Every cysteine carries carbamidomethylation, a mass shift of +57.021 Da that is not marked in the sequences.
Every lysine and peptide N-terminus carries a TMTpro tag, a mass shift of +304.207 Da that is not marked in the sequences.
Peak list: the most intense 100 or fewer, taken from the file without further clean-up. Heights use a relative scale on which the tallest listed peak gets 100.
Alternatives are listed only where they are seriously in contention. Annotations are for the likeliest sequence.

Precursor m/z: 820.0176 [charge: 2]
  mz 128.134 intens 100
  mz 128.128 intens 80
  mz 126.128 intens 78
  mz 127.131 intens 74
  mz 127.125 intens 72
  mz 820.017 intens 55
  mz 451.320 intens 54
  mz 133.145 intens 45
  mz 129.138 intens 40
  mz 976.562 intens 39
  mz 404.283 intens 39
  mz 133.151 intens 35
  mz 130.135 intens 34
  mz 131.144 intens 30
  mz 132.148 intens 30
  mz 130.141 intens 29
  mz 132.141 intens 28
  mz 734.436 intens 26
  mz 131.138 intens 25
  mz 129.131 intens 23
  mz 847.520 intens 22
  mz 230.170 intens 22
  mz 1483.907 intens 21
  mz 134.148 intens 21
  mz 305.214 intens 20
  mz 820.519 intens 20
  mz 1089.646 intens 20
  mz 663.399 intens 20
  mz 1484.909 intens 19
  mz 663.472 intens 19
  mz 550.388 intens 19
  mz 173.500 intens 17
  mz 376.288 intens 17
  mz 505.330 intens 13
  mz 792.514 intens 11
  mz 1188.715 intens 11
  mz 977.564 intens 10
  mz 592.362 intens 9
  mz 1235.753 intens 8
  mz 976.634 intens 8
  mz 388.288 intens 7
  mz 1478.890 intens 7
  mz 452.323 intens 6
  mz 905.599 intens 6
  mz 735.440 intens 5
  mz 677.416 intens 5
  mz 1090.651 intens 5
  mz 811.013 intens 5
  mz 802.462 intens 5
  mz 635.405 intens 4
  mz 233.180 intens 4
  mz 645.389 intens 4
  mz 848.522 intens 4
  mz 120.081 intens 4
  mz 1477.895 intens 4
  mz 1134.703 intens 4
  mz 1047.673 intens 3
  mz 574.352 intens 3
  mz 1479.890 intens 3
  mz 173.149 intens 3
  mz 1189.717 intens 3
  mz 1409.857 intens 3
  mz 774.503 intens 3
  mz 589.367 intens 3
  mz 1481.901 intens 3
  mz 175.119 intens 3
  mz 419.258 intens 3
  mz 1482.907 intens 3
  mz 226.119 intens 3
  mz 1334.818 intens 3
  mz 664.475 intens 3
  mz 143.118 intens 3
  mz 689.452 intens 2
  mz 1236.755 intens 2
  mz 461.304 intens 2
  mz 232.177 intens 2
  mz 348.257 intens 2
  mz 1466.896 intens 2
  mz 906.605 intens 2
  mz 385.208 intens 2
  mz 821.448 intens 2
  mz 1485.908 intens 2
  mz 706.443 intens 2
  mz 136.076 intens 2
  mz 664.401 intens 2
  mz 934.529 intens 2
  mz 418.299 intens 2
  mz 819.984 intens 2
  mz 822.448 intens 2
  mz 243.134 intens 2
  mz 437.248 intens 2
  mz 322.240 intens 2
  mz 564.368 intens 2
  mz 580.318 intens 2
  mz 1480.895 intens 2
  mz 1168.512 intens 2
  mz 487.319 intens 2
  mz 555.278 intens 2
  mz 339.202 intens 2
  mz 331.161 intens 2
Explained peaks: 451.320 y1 +K | 550.388 y2 +V | 663.472 y3 +L | 792.514 y4 +E | 905.599 y5 +L | 976.634 y6 +A | 1047.673 y7 +A | 1134.703 y8 +S | 1235.753 y9 +T | 404.283 b1 +V | 505.330 b2 +T | 592.362 b3 +S | 663.399 b4 +A | 734.436 b5 +A | 847.520 b6 +L | 976.562 b7 +E | 1089.646 b8 +L | 1188.715 b9 +V | 774.503 y4-H2O | 487.319 b2-H2O | 574.352 b3-H2O | 645.389 b4-H2O | 376.288 a1 | 564.368 a3 | 635.405 a4 | 706.443 a5 | 811.013 parent-H2O 2+ | 820.017 parent 2+ | 243.134 LE internal | 331.161 TSAA internal | 385.208 AALE internal | 305.214 tag ion | 126.128 reporter ion | 127.125 reporter ion | 127.131 reporter ion | 128.128 reporter ion | 128.134 reporter ion | 129.131 reporter ion | 129.138 reporter ion | 130.135 reporter ion | 130.141 reporter ion | 131.138 reporter ion | 131.144 reporter ion | 132.141 reporter ion | 132.148 reporter ion | 133.145 reporter ion | 133.151 reporter ion | 134.148 reporter ion | 452.323 y1 isotope | 664.401 b4 isotope | 664.475 y3 isotope | 735.440 b5 isotope | 820.519 parent 2+ isotope | 848.522 b6 isotope | 906.605 y5 isotope | 977.564 b7 isotope | 1090.651 b8 isotope | 1189.717 b9 isotope | 1236.755 y9 isotope
Top hit: VTSAALELVK
Est. probability: 0.99
Competing matches: -
Modified residues: only the fixed ones
Monoisotopic mass: 1638.0213 Da
Mass error: -0.4 ppm
Share of listed intensity explained: 87%
Bonds covered: 9 of 9
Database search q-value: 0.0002
Order not shown by the fragments: none

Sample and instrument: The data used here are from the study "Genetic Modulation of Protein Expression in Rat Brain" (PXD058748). organism=Rattus norvegicus. The sample: material: whole brain. Digestion was done with trypsin. Instrument used: Orbitrap Fusion. Fragmentation used: HCD.